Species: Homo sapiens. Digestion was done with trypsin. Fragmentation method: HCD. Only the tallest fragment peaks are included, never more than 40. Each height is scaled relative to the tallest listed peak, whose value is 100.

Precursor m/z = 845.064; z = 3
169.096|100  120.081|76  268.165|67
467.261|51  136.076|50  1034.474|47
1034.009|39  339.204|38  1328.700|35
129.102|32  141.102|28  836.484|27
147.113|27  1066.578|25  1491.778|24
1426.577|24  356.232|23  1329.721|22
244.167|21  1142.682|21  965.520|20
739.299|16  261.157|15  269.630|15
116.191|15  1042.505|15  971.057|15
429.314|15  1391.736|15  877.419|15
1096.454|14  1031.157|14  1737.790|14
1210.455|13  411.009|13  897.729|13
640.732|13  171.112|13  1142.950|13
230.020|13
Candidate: PAVAQPDDTFYFDTEFTSRTPK (very likely)
Formula: C115H165N27O38
Explained intensity: 50%
Protein match: Ribosomal protein S6 kinase alpha-1 (RPS6KA1, Q15418)
Position in protein: 340-361
Measured neutral mass: 2532.170 Da
Residues the ladder does not order: P1-A2, P6-T14, E15-T20
Matched peaks:
immonium F 120.081
y1-H2O 129.102
immonium Y 136.076
a2 141.102
y1 147.113
b2 169.096
int. AV 171.112
y2 244.167
b3 268.165
b4 339.204
b5 467.261
b9-H2O 877.419
y8 965.520